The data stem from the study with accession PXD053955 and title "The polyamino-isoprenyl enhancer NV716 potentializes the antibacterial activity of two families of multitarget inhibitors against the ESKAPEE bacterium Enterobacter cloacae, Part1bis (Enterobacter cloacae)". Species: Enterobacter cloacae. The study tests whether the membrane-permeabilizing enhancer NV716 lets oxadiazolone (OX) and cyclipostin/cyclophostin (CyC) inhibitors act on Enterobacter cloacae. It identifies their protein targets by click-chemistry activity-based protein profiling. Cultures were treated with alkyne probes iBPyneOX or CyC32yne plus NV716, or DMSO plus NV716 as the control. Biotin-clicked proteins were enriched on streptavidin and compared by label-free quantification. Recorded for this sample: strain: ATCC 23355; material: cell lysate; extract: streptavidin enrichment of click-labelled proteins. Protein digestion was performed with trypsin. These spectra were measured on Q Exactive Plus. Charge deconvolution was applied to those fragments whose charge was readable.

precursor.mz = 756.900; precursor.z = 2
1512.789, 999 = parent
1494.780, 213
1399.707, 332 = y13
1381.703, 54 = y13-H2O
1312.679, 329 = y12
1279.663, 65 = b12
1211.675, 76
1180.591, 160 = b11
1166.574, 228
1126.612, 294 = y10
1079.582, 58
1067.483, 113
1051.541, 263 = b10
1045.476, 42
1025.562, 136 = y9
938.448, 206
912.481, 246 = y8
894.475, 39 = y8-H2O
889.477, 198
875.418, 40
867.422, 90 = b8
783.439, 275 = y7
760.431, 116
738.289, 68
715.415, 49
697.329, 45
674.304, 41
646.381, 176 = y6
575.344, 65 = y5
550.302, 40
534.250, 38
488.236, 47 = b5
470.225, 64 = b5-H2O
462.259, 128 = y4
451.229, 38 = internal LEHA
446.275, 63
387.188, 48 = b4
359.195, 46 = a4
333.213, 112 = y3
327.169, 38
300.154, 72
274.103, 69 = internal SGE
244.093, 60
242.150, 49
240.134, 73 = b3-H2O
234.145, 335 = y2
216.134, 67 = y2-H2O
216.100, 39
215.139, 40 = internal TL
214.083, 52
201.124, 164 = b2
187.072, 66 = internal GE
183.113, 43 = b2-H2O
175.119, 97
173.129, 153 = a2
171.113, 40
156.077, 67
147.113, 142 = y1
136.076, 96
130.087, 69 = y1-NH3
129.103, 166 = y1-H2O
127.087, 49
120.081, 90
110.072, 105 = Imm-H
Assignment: LSGETLEHAIEVSK
Match probability: 99%
PTMs: none; Explained intensity: 70%; Bond coverage: 12 of 13; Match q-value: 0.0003; Observed mass: 1511.785 Da; Order not shown by the fragments: G3-E4